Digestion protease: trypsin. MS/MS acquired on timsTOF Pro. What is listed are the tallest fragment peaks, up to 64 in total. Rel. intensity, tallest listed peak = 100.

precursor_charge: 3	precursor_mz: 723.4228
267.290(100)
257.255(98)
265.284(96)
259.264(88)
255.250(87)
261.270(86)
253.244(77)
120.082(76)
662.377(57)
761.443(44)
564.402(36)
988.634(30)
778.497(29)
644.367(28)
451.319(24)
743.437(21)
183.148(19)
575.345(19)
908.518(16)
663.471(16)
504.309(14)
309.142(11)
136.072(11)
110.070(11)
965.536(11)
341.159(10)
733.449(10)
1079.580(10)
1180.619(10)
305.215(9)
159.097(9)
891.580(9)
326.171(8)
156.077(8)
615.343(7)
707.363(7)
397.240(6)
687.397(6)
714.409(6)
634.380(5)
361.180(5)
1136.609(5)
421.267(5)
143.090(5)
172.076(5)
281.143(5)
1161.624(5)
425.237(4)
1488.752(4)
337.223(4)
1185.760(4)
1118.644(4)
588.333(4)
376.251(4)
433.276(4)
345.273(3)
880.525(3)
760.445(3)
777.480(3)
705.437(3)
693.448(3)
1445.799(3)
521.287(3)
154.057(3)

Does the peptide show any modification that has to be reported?
Yes. The peptide carries the following: a TMTpro tag on the N-terminus and a TMTpro tag on K16.

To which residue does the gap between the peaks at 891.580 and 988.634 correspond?
The two peaks differ by 97.054; this matches proline (P), residue mass 97.053.

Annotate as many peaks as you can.
120.082 is F immonium, 305.215 is cleaved tag, 326.171 is int. PLD, 376.251 is b1, 425.237 is int. PLDV, 433.276 is b2, 451.319 is y1, 504.309 is b3, 564.402 is y2, 575.345 is b4, 634.380 is a5, 644.367 is b5-H2O, 662.377 is b5, 663.471 is y3, 733.449 is a6, 743.437 is b6-H2O, 761.443 is b6, 778.497 is y4, 880.525 is a7, 891.580 is y5, 908.518 is b7, 965.536 is b8, 988.634 is y6, 1079.580 is b9, 1180.619 is b10, 1488.752 is b13-NH3

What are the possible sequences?
#1 (+304.21)-AGAASVFGNTPLDVIK(+304.21) [near certain, 99%]